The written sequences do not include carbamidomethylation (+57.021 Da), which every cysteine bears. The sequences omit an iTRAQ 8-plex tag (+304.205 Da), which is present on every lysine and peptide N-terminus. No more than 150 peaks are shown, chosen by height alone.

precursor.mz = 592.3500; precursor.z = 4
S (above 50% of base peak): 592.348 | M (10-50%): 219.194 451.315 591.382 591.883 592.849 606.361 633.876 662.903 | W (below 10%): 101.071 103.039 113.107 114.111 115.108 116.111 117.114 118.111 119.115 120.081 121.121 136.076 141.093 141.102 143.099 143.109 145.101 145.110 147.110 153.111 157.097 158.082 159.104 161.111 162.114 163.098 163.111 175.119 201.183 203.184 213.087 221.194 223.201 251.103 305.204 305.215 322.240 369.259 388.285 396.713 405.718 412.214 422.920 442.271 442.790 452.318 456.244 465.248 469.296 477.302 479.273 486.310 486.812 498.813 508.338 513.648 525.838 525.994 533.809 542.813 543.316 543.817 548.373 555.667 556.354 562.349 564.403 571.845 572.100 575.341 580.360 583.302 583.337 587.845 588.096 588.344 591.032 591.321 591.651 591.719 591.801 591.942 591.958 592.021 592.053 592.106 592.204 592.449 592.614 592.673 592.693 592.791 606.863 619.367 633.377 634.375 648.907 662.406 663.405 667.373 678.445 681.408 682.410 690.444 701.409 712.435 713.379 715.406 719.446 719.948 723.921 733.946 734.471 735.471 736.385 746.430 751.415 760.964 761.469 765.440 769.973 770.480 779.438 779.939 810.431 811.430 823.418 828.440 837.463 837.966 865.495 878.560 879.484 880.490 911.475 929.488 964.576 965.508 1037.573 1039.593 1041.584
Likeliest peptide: GKTTSQLLTM[+15.9949]TEK, 98%
Formula: C81[13C]21H180N25[15N]3O32S
Calculated monoisotopic mass: 2365.3655 Da
Mass error: +2.3 ppm
Bonds covered: 8 of 12
Residues the ladder does not order: G1-T4, S5-Q6
Fragment matches:
m/z 592.348: parent^4+
m/z 662.903: b(7)^2+
m/z 451.315: y(1)
m/z 606.361: b(6)^2+
m/z 118.111: reporter
m/z 405.718: y(4)-H2O^2+
m/z 117.114: reporter
m/z 116.111: reporter
m/z 115.108: reporter
m/z 663.405: y(3)-H2O
m/z 719.446: b(8)^2+
m/z 810.431: y(4)-H2O
m/z 681.408: y(3)
m/z 114.111: reporter
m/z 113.107: reporter
m/z 119.115: reporter
m/z 606.863: b(6)^2+ iso1
m/z 760.964: b(9)-H2O^2+
m/z 580.360: y(2)
m/z 929.488: y(5)
m/z 121.121: reporter
m/z 305.215: cleaved tag
m/z 442.271: int. SQLL
m/z 719.948: b(8)^2+ iso1
m/z 878.560: b(3)-NH3
m/z 769.973: b(9)^2+
m/z 587.845: parent-H2O^4+
m/z 761.469: b(9)-H2O^2+ iso1
m/z 682.410: y(3) iso1
m/z 562.349: y(2)-H2O
m/z 456.244: y(5)-H2O^2+
m/z 828.440: y(4)
m/z 452.318: y(1) iso1
m/z 588.096: parent-NH3^4+
m/z 911.475: y(5)-H2O
m/z 101.071: imm Q
m/z 588.344: parent-NH3^4+ iso1
m/z 498.813: b(4)^2+
m/z 770.480: b(9)^2+ iso1
m/z 865.495: y(5)-CH4SO
m/z 811.430: y(4)-H2O iso1
m/z 465.248: y(5)^2+

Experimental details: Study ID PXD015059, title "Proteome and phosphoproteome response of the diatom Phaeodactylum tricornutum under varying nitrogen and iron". This sample is of Phaeodactylum tricornutum origin. Data were collected on LTQ Orbitrap Velos.